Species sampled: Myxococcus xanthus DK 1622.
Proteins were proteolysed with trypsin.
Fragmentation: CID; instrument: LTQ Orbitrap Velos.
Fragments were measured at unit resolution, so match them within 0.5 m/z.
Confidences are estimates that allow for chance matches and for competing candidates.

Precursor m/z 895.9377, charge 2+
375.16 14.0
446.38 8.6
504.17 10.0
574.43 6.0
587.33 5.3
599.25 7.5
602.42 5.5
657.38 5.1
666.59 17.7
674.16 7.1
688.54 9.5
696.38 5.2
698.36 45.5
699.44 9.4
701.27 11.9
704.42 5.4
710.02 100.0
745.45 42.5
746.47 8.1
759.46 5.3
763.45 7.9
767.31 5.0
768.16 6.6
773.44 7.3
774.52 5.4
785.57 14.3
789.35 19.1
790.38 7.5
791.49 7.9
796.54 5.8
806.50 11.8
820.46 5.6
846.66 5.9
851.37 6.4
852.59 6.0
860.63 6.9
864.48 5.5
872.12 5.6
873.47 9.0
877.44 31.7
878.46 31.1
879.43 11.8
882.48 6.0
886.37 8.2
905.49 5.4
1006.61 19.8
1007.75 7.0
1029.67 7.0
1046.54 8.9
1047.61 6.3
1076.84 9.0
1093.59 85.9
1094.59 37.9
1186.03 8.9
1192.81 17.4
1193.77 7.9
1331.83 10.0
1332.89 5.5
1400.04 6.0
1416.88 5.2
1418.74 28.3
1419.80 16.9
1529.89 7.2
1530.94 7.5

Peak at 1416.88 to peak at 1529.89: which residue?
The gap equals 113.01 and corresponds to leucine or isoleucine (L/I), which has a residue mass of 113.08.

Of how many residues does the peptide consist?
It has 17 residues.

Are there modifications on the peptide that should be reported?
Modifications to report: none.

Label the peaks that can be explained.
375.16 = y3+, 446.38 = y4+, 574.43 = y5+, 688.54 = y6+, 745.45 = y7+, 1006.61 = y9+, 504.17 = y9++, 1093.59 = y10+, 1192.81 = y11+, 1418.74 = y13+, 710.02 = y13++, 599.25 = b6+, 698.36 = b7+, 785.57 = b8+, 1046.54 = b10+, 1416.88 = b14+, 1529.89 = b15+, 882.48 = b9-NH3+, 1029.67 = b10-NH3+, 699.44 = b7+ 13C, 746.47 = y7+ 13C, 1007.75 = y9+ 13C, 1047.61 = b10+ 13C, 1094.59 = y10+ 13C, 1193.77 = y11+ 13C, 1419.80 = y13+ 13C, 1530.94 = b15+ 13C

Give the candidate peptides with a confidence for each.
SGLDPEVSNFGNQAISR
Certainty: 99%

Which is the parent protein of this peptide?
TonB-dependent receptor (MXAN_4746, Q1D365), residues 919 to 935.

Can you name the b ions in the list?
b6, b7, b8, b10, b14 and b15.

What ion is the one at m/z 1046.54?
The peak at m/z 1046.54 is the ion b10+, which here means the first 10 residues (SGLDPEVSNF), charge 1+.